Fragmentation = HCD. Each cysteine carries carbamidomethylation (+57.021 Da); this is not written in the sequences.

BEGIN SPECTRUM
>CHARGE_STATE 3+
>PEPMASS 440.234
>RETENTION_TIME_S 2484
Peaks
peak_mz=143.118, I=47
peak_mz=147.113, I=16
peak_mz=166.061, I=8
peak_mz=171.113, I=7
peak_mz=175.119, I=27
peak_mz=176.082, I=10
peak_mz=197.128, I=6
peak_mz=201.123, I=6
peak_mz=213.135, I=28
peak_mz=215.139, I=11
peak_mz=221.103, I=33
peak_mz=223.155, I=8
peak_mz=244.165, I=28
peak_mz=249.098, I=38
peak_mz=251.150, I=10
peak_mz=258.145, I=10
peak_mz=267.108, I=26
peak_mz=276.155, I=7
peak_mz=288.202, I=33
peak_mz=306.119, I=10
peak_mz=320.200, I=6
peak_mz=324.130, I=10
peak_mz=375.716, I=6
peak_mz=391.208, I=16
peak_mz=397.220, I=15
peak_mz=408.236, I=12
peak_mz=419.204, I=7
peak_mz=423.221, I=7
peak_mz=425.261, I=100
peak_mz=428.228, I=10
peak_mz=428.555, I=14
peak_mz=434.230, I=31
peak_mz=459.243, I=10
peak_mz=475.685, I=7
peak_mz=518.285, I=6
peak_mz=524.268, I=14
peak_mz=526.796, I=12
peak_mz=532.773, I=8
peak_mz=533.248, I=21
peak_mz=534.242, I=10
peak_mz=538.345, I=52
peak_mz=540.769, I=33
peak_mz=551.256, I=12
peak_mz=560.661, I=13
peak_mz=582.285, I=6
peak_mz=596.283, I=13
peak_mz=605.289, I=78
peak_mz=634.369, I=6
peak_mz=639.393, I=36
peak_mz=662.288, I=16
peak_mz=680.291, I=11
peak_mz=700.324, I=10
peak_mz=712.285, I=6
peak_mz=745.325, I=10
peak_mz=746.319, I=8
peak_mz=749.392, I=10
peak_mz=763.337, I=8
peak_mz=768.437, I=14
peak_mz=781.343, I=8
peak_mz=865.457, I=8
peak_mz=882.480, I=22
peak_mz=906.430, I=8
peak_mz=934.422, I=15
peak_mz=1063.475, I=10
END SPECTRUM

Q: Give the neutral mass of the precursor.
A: Neutral mass = 3 × (m/z − 1.00728) = 1317.680 Da.

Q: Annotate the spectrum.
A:
| m/z | ion |
|---|---|
| 143.118 | internal GL-28 |
| 171.113 | internal GL |
| 175.119 | y1 |
| 197.128 | internal TI-18 |
| 213.135 | y3(2+) |
| 215.139 | internal TI |
| 223.155 | internal IH-28 |
| 249.098 | b2-18 |
| 251.150 | internal IH |
| 267.108 | b2 |
| 288.202 | y2 |
| 306.119 | b3-18 |
| 320.200 | y5(2+) |
| 324.130 | b3 |
| 375.716 | y6-18(2+) |
| 397.220 | y10(3+) |
| 408.236 | y3-17 |
| 419.204 | b4-18 |
| 425.261 | y3 |
| 434.230 | precursor-18(3+) |
| 518.285 | y9-17(2+) |
| 526.796 | y9(2+) |
| 533.248 | b5-18 |
| 538.345 | y4 |
| 551.256 | b5 |
| 639.393 | y5 |
| 662.288 | b6-18 |
| 763.337 | b7-18 |
| 768.437 | y6 |
| 781.343 | b7 |
| 865.457 | y7-17 |
| 882.480 | y7 |

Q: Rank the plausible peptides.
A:
1. EHGLNETIHIR [0.99]